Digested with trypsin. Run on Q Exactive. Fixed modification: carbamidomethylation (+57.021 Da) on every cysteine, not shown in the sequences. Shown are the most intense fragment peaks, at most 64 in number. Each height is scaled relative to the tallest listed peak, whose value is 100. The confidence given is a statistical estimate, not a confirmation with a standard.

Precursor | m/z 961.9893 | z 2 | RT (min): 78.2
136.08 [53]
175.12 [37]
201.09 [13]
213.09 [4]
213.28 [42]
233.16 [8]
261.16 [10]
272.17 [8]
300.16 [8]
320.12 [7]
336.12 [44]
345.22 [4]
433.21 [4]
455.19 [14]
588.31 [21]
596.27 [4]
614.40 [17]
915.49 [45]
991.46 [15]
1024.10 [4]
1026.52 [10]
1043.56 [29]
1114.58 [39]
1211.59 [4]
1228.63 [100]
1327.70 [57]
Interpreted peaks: 136.08 -> imm. Y, 175.12 -> y1, 233.16 -> internal FL-CO, 261.16 -> internal FL, 320.12 -> internal GDF, 336.12 -> b3, 345.22 -> y3, 433.21 -> internal GDFL, 596.27 -> b5, 614.40 -> y6, 915.49 -> y9, 1026.52 -> y10-NH3, 1043.56 -> y10, 1114.58 -> y11, 1211.59 -> y12-NH3, 1228.63 -> y12, 1327.70 -> y13
Best match: YGDFLVNAQGEDVVAGIR
Certainty: high
Mods: none; Chemical formula: C85H131N23O28; Theoretical neutral mass: 1921.9534 Da; Precursor mass error: +5.5 ppm; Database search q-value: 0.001; Neutral mass: 1921.964 Da; Residues whose order the peaks leave open: Y1-D3, F4-L5, G10-D12, V13-A15, G16-I17